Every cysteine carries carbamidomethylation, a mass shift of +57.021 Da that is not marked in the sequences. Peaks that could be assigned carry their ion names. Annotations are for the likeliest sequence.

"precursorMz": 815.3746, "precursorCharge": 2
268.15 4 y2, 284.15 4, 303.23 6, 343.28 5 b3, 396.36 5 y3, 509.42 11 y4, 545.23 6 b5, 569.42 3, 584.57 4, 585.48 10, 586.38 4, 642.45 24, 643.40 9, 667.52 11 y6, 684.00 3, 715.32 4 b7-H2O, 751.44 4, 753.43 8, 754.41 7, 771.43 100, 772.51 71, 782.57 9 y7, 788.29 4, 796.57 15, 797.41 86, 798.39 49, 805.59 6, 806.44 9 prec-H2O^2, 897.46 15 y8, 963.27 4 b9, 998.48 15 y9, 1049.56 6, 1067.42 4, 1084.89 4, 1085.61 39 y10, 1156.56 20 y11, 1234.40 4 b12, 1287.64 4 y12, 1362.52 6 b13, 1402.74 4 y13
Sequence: LNDMASTDDGTLQSR[Label:13C(6)]
Estimated probability: 99%
Formula: C57[13C]6H106N20O28S; Precursor mass error: -3.7 ppm; Bond coverage: 11 of 14; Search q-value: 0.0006; Protein: Ran-binding protein 3 (Ranbp3, Q9CT10); Location: 352-366; Order not fixed by the main ion series: L1-N2, G10-T11, S14-R15

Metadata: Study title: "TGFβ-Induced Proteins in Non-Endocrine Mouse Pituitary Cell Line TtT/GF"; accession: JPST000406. Organism(s): Mus musculus. Sample conditions: strain: TtT/GF; material: cultured cells; silac mix: vehicle (light) and TGFβ (heavy); fraction: fraction 1. Digestion of the proteins employed trypsin. Instrument for these spectra: LTQ Orbitrap. MS2 resolution: low (0.5 m/z tolerance).